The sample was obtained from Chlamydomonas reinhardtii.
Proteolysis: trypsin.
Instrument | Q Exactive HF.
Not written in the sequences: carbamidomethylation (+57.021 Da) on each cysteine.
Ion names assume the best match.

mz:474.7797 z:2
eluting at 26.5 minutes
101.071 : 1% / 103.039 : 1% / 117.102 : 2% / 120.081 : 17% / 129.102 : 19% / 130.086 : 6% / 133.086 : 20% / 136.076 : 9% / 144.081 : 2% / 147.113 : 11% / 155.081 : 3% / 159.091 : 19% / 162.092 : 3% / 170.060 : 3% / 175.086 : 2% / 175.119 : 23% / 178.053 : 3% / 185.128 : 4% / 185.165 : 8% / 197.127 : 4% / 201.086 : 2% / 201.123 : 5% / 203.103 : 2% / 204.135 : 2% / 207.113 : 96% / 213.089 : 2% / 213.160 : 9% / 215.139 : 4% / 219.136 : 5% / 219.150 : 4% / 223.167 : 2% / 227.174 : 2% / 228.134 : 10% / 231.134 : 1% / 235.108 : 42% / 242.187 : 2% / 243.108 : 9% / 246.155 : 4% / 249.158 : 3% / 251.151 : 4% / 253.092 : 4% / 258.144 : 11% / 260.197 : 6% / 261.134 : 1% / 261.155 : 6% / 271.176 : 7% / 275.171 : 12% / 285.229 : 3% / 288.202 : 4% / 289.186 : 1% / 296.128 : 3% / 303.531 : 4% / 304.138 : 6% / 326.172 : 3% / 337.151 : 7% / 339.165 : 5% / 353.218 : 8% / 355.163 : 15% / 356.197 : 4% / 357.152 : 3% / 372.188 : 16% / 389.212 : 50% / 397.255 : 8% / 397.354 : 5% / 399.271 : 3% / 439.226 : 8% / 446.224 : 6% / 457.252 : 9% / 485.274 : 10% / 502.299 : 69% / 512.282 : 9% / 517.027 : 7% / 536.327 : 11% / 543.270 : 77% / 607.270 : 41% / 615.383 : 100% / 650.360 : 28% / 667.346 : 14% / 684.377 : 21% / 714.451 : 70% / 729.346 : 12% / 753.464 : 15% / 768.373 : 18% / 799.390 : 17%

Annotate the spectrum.
  101.071 immonium Q
  120.081 immonium F
  129.102 y1-H2O
  130.086 y1-NH3
  147.113 y1
  185.165 internal-VL-CO
  207.113 a2
  213.160 internal-VL
  227.174 internal-LI
  228.134 internal-IN
  235.108 b2
  243.108 internal-NQ
  258.144 y2-NH3
  275.171 y2
  372.188 y3-NH3
  389.212 y3
  485.274 y4-NH3
  502.299 y4
  615.383 y5
  714.451 y6

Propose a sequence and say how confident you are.
SFVLINQK
Probability correct: 0.99